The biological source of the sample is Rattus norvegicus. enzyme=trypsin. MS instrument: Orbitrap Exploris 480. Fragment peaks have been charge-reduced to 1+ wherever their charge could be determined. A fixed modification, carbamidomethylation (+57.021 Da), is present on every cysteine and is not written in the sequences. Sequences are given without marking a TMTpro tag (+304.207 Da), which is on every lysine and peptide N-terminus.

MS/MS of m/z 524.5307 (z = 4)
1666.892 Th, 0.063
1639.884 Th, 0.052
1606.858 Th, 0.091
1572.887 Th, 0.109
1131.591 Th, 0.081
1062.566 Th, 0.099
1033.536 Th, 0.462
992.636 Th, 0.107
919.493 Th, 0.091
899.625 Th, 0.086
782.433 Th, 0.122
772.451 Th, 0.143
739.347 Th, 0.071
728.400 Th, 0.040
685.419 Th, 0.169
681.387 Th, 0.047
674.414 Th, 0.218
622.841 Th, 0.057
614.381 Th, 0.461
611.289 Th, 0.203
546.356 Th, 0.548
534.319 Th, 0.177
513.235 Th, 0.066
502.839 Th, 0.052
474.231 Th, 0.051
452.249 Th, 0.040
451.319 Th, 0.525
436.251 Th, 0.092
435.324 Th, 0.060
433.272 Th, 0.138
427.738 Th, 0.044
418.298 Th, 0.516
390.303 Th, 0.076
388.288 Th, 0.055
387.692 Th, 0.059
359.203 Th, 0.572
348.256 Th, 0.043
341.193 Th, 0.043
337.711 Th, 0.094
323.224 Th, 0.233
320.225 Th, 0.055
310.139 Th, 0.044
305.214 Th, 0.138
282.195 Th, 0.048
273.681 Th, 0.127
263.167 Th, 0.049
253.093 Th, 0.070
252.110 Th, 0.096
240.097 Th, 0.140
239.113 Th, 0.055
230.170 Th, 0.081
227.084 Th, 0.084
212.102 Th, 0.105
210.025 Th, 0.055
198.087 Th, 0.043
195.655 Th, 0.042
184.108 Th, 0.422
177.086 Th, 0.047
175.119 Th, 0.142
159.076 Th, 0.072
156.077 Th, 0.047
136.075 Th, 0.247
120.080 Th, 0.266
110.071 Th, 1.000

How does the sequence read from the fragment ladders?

The precursor's neutral mass is 2094.094 Da, given m/z 524.5307 and charge 4+.

y series | from C-terminus | start H2O + H+ (19.018):
y1 175.119: +156.101 = R
y3 359.203: +184.084 = possibly P + S (order not shown)
y4 474.231: +115.028 = D
y5 611.289: +137.058 = H
y6 739.347: +128.058 = Q
y(n) 1062.566: +323.219 = an unresolved gap
Difference between MH+ and the last y ion: 1032.53 = an unresolved gap

b series | from N-terminus | start H+ (1.007):
b1 433.272: +432.265 = Q with the terminal +304.21
b2 534.319: +101.047 = T
b3 681.387: +147.068 = F
b4 782.433: +101.046 = T
b5 919.493: +137.060 = H
b6 1033.536: +114.043 = N

What the steps support is QTFTHN<gap 323.219>QHD<gap 184.084>R; they leave the rest open.

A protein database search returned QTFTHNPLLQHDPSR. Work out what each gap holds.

323.219 = PLL (calculated 323.221)
184.084 = PS (calculated 184.085)
Total: 2094.093 Da calculated, 2094.094 Da from the precursor.

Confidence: 99%
Ions assigned: 110.071 = H immonium, 120.080 = F immonium, 175.119 = y1, 305.214 = cleaved tag, 341.193 = y3-H2O, 359.203 = y3, 433.272 = b1, 474.231 = y4, 534.319 = b2, 611.289 = y5, 681.387 = b3, 739.347 = y6, 782.433 = b4, 919.493 = b5, 1033.536 = b6, 1062.566 = y9